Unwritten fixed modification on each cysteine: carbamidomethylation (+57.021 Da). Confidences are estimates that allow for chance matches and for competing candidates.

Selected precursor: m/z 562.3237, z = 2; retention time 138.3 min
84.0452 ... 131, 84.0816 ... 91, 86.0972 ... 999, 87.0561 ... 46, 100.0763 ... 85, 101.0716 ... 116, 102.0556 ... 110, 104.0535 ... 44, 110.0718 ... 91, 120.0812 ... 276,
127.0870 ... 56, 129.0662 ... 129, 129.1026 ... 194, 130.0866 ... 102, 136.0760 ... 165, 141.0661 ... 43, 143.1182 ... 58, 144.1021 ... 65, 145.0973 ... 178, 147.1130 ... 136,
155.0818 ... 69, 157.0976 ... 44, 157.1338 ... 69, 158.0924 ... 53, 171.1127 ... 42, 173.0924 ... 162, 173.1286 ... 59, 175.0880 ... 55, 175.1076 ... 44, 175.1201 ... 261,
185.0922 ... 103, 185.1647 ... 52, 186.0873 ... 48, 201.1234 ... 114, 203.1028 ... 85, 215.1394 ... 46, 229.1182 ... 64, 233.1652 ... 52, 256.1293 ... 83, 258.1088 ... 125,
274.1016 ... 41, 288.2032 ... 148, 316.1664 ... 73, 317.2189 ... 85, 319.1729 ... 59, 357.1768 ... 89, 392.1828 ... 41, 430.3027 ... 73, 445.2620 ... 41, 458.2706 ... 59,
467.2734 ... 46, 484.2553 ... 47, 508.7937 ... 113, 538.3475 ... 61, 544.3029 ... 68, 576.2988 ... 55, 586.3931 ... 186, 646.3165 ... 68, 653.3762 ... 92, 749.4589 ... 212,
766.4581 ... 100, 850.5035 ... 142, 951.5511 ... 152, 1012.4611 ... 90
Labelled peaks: 147.1130 = y1 | 317.2189 = y3 | 430.3027 = y4 | 586.3931 = y6 | 749.4589 = y7 | 850.5035 = y8 | 951.5511 = y9 | 173.0924 = b2 | 129.1026 = y1-H2O | 130.0866 = y1-NH3 | 467.2734 = y9-H2O^2 | 155.0818 = b2-H2O | 256.1293 = b3-H2O | 357.1768 = b4-H2O | 145.0973 = a2 | 143.1182 = internal LG-CO | 157.0976 = internal GV | 171.1127 = internal LG | 175.1076 = internal TT-CO | 185.0922 = internal TT-H2O | 203.1028 = internal TT | 84.0816 = K-NH3 immonium | 86.0972 = L/I immonium | 136.0760 = Y immonium
Call: ATTTYGVLGIK
Assignment confidence: very strong, 99%
Elemental formula: C51H86N12O16 | Share of listed intensity explained: 51% | Backbone bonds with an ion: 7 of 10 | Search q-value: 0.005 | Neutral mass: 1122.633 Da | Termini: one end was not made by the enzyme | Stretches of unproven order: A1-T2, G6-V7, G9-I10

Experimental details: Digestion was done with trypsin. Precursors were fragmented using HCD; instrument: Q Exactive.